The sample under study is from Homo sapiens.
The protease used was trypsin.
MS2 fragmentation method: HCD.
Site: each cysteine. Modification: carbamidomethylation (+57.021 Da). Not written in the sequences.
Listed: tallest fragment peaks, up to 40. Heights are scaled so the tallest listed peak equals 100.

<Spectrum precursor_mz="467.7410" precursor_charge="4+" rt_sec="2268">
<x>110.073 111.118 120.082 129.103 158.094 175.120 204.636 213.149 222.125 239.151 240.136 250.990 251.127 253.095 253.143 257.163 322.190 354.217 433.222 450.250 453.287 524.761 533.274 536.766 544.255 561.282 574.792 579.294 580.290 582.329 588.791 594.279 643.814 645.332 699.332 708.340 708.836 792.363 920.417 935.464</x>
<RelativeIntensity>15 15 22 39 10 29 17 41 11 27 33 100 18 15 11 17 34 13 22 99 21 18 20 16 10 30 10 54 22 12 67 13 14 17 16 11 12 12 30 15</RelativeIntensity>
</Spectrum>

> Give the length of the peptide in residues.
15 residues.

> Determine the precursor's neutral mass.
1866.935 Da, obtained as 4 × (m/z − 1.00728).

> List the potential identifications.
KQPVEVDHDQLEQFR
Posterior probability: 0.99
Alternatives: n/a

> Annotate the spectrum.
* 110.073 = imm. H
* 120.082 = imm. F
* 158.094 = y1-NH3
* 175.120 = y1
* 239.151 = b2-H2O
* 240.136 = b2-NH3
* 253.095 = internal DH
* 257.163 = b2
* 322.190 = y2
* 354.217 = b3
* 433.222 = y3-NH3
* 450.250 = y3
* 453.287 = b4
* 524.761 = b9++
* 536.766 = y8++
* 561.282 = y4-H2O
* 579.294 = y4
* 582.329 = b5
* 588.791 = b10++
* 594.279 = y9++
* 643.814 = y10++
* 645.332 = b11++
* 699.332 = y11-H2O++
* 708.340 = y11++
* 708.836 = y11++ M+1
* 935.464 = y7